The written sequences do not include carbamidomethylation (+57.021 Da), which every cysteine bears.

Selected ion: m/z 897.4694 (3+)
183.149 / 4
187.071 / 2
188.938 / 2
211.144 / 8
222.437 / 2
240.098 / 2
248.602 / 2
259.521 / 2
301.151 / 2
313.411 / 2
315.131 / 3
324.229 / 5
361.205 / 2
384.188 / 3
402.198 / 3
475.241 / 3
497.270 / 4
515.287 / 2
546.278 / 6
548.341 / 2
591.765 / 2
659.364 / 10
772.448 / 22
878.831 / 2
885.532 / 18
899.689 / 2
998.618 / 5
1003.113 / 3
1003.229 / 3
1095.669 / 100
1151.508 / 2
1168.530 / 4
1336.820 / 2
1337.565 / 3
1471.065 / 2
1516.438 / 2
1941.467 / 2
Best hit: TAQTINDFNYGEQLPLIILANWR
Match confidence: 99%
Modifications: none
Chemical formula: C123H188N32O36
Precursor mass error: -0.0 ppm
Bond coverage: 12 of 22
Species: Saccharomyces cerevisiae
Observed mass: 2689.386 Da
Residues the ladder does not order: T1-Q3, N6-Y10, G11-E12, Q13-L14, N21-R23
Fragment annotation:
183.149	int(LP-CO)
187.071	int(GE)
211.144	int(LP)
301.151	b3
315.131	int(GEQ)
324.229	int(LPL)
384.188	b4-H2O
402.198	b4
475.241	y3
497.270	b5-H2O
515.287	b5
546.278	y4
548.341	y9^2+
659.364	y5
772.448	y6
885.532	y7
998.618	y8
1095.669	y9
1151.508	b10-NH3
1168.530	b10
1336.820	y11
1337.565	b12-NH3

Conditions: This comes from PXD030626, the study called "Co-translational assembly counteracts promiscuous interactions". organism=Saccharomyces cerevisiae. The sample: material: affinity pull-down eluate. The protease here was trypsin. Data were collected on Orbitrap Fusion Lumos. These are deconvoluted peaks, so an ion of higher charge, the precursor included, can appear at its 1+ m/z.